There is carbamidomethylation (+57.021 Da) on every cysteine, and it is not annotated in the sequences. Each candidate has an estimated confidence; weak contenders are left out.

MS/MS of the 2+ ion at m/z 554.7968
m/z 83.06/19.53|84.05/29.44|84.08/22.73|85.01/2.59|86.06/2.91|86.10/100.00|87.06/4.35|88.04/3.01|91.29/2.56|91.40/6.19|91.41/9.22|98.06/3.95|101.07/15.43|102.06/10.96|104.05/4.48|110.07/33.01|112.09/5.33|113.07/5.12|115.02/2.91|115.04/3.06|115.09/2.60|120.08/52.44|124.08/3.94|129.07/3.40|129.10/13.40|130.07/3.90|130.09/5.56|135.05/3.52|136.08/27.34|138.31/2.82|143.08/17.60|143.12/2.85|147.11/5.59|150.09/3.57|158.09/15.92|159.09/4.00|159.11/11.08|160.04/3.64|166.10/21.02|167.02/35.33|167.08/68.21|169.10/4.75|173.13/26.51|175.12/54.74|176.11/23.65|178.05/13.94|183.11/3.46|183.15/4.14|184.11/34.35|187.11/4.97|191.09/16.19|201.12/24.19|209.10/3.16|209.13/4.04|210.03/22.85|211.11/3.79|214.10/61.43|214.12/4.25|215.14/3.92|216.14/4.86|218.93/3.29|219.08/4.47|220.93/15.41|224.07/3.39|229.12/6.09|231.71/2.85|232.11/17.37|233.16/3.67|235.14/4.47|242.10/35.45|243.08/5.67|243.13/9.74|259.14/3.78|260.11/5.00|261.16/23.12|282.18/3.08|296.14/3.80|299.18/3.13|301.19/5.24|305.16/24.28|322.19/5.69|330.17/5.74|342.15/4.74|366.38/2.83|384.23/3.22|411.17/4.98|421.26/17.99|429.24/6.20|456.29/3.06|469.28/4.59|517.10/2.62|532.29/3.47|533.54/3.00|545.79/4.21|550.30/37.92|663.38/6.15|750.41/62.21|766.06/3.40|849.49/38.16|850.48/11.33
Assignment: QMVSIEVFR, probability 99%
Mass error: +3.9 ppm
Share of listed intensity explained: 43%
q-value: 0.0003
Measured neutral mass: 1107.579 Da
Order not shown by the fragments: Q1-M2
Fragment assignments:
ion	m/z
y1	175.12
y2	322.19
y3	421.26
y4	550.30
y5	663.38
y6	750.41
y7	849.49
b2	260.11
y1-17	158.09
y2-17	305.16
y4-18	532.29
b2-18	242.10
b2-17	243.08
b3-17	342.15
a1	101.07
a2	232.11
prec-18^2	545.79
SIE internal	330.17
VSIE internal	429.24
immonium E-18	84.05
immonium L/I	86.10
immonium E	102.06
immonium M	104.05
immonium R-17	112.09
immonium F	120.08

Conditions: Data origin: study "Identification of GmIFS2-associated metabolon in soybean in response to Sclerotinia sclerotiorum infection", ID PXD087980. organism=Glycine max. The study looks for proteins that associate with soybean isoflavone synthase 2 (GmIFS2) in stems infected with Sclerotinia sclerotiorum, to characterise the isoflavonoid metabolon linked to glyceollin biosynthesis. GmIFS2-YFP transgenic plants were pulled down with anti-GFP beads and compared with wild-type extracts spiked with recombinant YFP, with three biological replicates per group. Sample conditions: strain: Williams 82; material: stem; genotype: GmIFS2-YFP transgenic; treatment: Sclerotinia sclerotiorum infection; extract: anti-GFP co-immunoprecipitation. The sample was digested using trypsin. Acquisition was done on Q Exactive.